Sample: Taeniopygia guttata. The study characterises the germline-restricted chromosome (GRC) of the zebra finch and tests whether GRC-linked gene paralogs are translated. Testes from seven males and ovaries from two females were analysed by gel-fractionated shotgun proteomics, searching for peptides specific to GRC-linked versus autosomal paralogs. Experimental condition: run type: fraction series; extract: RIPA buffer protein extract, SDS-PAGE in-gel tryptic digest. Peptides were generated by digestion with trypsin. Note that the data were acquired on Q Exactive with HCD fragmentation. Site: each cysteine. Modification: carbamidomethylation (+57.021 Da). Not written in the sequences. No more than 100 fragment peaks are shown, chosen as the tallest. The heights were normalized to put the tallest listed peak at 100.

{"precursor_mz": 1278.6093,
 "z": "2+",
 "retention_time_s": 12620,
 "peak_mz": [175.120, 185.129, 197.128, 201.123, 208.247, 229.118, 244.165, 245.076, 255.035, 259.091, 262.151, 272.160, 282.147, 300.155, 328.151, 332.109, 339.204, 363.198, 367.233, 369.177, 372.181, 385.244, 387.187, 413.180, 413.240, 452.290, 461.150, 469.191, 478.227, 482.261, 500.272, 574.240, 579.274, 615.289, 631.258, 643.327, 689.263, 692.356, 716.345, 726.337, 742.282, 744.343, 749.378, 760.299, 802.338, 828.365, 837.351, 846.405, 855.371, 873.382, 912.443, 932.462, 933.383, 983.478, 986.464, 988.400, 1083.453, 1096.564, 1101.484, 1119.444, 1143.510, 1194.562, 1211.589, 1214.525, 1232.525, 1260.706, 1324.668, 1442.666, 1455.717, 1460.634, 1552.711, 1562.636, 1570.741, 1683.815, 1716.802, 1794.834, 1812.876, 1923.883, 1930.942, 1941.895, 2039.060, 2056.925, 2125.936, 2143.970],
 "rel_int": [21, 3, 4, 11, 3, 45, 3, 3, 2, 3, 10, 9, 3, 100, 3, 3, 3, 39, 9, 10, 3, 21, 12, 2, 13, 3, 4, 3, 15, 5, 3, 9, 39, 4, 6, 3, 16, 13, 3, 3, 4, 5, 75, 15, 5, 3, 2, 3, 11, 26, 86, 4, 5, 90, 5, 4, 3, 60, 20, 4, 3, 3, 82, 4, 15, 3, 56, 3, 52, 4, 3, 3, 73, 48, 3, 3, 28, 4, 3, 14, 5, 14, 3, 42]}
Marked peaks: 175.120 y1, 262.151 y2, 363.198 y3, 478.227 y4, 579.274 y5, 692.356 y6, 749.378 y7, 912.443 y8, 983.478 y9, 1096.564 y10, 1211.589 y11, 1324.668 y12, 1455.717 y13, 1570.741 y14, 1683.815 y15, 1812.876 y16, 1941.895 y17, 2056.925 y18, 2143.970 y19, 229.118 b2, 300.155 b3, 413.240 b4, 500.272 b5, 615.289 b6, 744.343 b7, 873.382 b8, 986.464 b9, 1101.484 b10, 1232.525 b11, 1460.634 b13, 1194.562 y11-NH3, 1552.711 y14-H2O, 1794.834 y16-H2O, 1923.883 y17-H2O, 2125.936 y19-H2O, 282.147 b3-H2O, 482.261 b5-H2O, 726.337 b7-H2O, 855.371 b8-H2O, 1214.525 b11-H2O, 201.123 a2, 272.160 a3, 385.244 a4, 716.345 a7, 185.129 internal AI, 245.076 internal DE, 259.091 internal EE, 332.109 internal SDE, 387.187 internal DAIS, 461.150 internal SDEE
Top candidate: LDAISDEELDMLDLAYGLTDTSR
Probability correct: 99%
Precursor mass error: +3.6 ppm; Intensity explained: 88%; Backbone bonds with an ion: 21 of 22; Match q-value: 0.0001; Source protein: Adrenodoxin-like (LOC100221672, A0A674HBA4); Protein positions: 124-146; Order not fixed by the main ion series: L1-D2